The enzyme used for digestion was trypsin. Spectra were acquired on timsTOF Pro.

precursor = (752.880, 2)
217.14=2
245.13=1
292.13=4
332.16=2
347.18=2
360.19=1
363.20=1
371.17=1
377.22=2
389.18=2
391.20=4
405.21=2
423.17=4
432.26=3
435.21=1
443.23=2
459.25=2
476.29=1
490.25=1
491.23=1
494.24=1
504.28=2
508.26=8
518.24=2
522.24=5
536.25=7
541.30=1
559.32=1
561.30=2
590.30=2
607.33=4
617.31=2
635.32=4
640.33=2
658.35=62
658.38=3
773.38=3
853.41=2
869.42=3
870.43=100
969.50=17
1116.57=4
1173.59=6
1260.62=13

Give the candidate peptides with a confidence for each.
MLSGFVPDPESLGR
Estimated probability: 99%

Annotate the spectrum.
217.14 a2, 245.13 b2, 292.13 internal-SGF, 332.16 b3, 371.17 b4-18, 389.18 b4, 391.20 internal-SGFV, 405.21 internal-LSGF, 432.26 y4, 508.26 a5, 518.24 b5-18, 536.25 b5, 561.30 y5, 607.33 a6, 617.31 b6-18, 635.32 b6, 658.35 y6, 773.38 y7, 853.41 y8-17, 870.43 y8, 969.50 y9, 1116.57 y10, 1173.59 y11, 1260.62 y12

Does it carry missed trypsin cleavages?
Missed cleavages: none.